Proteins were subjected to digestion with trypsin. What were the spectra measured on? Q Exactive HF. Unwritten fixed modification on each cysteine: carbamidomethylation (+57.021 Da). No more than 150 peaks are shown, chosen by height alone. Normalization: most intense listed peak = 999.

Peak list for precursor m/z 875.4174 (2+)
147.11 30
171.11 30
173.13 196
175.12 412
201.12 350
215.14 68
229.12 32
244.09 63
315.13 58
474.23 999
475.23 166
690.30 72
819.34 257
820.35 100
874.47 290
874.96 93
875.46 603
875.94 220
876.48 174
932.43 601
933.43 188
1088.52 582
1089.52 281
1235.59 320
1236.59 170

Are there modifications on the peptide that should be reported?
Nope.

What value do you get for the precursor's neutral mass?
It is 1748.820 Da, since (m/z − 1.00728) × 2 gives that value.

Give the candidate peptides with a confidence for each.
SLADQFGVIETDPSDR
Match probability: 0.99

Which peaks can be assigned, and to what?
mz,ion
175.12,y1
474.23,y4
690.30,y6
819.34,y7
932.43,y8
1088.52,y10
1235.59,y11
201.12,b2
173.13,a2
244.09,int(DQ)
315.13,int(ADQ)
475.23,y4 isotope
820.35,y7 isotope
933.43,y8 isotope
1089.52,y10 isotope
1236.59,y11 isotope